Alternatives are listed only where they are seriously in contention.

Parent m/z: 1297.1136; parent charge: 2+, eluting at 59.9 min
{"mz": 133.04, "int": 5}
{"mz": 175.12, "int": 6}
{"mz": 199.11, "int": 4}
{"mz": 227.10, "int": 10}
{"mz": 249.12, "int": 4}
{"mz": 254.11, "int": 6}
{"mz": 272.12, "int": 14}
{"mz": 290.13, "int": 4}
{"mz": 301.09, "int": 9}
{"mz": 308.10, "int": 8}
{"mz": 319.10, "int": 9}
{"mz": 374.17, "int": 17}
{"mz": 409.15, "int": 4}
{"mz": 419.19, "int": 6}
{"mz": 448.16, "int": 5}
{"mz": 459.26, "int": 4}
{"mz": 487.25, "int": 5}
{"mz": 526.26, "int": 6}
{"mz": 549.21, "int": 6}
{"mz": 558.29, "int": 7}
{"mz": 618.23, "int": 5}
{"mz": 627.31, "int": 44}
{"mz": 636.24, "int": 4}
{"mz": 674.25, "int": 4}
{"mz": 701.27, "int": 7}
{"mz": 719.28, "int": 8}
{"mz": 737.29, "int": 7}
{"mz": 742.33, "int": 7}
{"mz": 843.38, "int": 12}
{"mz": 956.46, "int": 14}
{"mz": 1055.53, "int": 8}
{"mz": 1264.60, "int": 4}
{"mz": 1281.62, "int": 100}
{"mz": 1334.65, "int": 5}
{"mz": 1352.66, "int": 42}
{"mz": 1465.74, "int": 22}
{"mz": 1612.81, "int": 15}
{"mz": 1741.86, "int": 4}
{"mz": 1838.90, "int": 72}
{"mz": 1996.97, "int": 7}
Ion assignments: 175.12 = y1, 526.26 = y4, 627.31 = y5, 742.33 = y6, 843.38 = y7, 956.46 = y8, 1055.53 = y9, 1281.62 = y11, 1352.66 = y12, 1465.74 = y13, 1612.81 = y14, 1741.86 = y15, 1838.90 = y16, 1996.97 = y18, 290.13 = b3, 1264.60 = y11-NH3, 1334.65 = y12-H2O, 272.12 = b3-H2O, 419.19 = b4-H2O, 636.24 = b6-H2O, 737.29 = b7-H2O, 199.11 = internal-TP, 227.10 = internal-PE, 249.12 = internal-TF, 301.09 = internal-C(+57.02)GT-H2O, 308.10 = internal-FC(+57.02), 319.10 = internal-C(+57.02)GT, 374.17 = internal-PEF, 409.15 = internal-TFC(+57.02), 487.25 = internal-PEFL, 558.29 = internal-PEFLA, 133.04 = immonium C(cam)
Interpretation: TSTFC(+57.02)GTPEFLAPEVLTDTSYTR
Certainty: 99%
Mods: carbamidomethylation on C5
Theoretical neutral mass: 2592.2054 Da
Cleavages seen: 15 of 22
From protein: Serine/threonine-protein kinase N1 (PKN1, Q16512)
Location: 772-794
Organism: Homo sapiens
Order not shown by the fragments: T1-T3, F4-C5, G6-T7, P13-E14, S20-T22

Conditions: Sample species: Homo sapiens. Sample conditions: clinical group: histologically normal; time: fetal; material: heart; extract: basic reversed-phase peptide fractionation; method: basic reversed-phase fractionation, LTQ Orbitrap Elite; fraction: 08. Protein digestion was performed with trypsin. Acquired with HCD fragmentation.